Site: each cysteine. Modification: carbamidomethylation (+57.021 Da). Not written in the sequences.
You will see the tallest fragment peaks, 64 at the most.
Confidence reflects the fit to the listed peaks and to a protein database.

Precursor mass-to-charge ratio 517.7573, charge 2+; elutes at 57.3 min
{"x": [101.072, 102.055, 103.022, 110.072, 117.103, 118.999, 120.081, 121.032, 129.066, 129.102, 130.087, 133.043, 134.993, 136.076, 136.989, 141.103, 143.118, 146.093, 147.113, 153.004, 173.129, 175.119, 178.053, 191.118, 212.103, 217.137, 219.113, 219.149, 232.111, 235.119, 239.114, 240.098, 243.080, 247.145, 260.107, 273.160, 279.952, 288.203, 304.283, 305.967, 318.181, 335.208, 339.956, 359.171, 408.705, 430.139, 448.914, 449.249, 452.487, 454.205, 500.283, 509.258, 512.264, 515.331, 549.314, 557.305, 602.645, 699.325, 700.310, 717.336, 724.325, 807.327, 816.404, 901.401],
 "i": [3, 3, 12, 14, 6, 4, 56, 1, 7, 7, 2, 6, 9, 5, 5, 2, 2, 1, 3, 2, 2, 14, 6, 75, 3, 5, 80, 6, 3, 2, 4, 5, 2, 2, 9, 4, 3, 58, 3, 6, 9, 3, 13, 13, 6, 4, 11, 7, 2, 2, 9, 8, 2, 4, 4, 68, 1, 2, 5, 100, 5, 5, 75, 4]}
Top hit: AFVCGPDLR
Estimated confidence: confident, 99%
Elemental formula: C45H71N13O13S
Precursor error: -1.4 ppm
Intensity explained: 75%
Source protein: Zinc finger protein 14 homolog (ZFP14, Q9HCL3)
Position in protein: 320-328
Protein's organism: Homo sapiens
Residues the ladder does not order: A1-F2, P6-D7
Fragment matches: 717.336: y(6), 219.113: b(2), 191.118: a(2), 816.404: y(7), 557.305: y(5), 288.203: y(2), 120.081: imm. F, 175.119: y(1), 359.171: y(6)++, 260.107: int VC, 500.283: y(4), 318.181: b(3), 408.705: y(7)++, 219.149: int FV-CO, 133.043: imm. C(cam), 700.310: y(6)-NH3, 430.139: int CGPD, 232.111: int VC-CO, 699.325: y(6)-H2O, 247.145: int FV

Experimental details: This one is from Homo sapiens. Recorded for this sample: strain: U2OS; material: cells; method: Q Exactive HF. Digestion protease: trypsin. Fragmentation was carried out by HCD.